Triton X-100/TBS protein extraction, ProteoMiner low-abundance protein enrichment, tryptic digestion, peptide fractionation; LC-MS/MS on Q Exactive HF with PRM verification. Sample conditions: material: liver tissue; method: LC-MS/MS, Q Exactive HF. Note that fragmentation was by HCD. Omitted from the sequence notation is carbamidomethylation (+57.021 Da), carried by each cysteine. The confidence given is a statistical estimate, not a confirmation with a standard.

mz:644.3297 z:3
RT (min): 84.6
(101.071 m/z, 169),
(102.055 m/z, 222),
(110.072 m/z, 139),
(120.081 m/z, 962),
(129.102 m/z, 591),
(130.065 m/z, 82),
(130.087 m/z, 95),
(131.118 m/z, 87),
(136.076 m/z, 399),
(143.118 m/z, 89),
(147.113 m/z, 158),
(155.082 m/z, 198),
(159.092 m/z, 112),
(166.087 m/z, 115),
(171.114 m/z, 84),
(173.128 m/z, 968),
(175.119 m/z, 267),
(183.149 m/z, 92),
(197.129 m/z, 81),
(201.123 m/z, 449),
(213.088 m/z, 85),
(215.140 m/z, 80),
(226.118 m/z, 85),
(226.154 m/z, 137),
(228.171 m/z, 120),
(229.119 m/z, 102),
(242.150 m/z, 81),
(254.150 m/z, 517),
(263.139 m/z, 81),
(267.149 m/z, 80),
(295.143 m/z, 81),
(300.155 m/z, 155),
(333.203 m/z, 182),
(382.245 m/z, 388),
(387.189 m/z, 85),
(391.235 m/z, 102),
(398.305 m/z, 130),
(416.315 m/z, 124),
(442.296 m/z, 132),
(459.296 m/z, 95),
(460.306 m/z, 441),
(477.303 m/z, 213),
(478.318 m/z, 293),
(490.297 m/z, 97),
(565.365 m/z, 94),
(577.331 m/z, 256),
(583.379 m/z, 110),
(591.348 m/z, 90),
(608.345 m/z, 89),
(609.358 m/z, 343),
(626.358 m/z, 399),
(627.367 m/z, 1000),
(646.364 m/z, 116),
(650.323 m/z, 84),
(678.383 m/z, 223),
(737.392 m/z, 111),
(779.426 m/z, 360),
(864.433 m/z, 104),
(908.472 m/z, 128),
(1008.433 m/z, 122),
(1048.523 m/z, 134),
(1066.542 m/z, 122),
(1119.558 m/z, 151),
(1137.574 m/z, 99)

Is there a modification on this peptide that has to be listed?
No, none.

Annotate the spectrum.
175.119 is y1, 490.297 is y4, 577.331 is y5, 678.383 is y6, 779.426 is y7, 908.472 is y8, 1066.542 is y10, 1137.574 is y11, 201.123 is b2, 387.189 is b4, 1048.523 is y10-H2O, 1119.558 is y11-H2O, 254.150 is b3-H2O, 173.128 is a2, 300.155 is int. ADL, 102.055 is immonium E, 120.081 is immonium F

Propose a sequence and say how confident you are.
{"TVADLFFAGTETTSTTLR": "99%"}

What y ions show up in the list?
y1, y4, y5, y6, y7, y8, y10 and y11.

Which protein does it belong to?
Cytochrome P450 2E1 (CYP2E1, P05181), residues 292 to 309.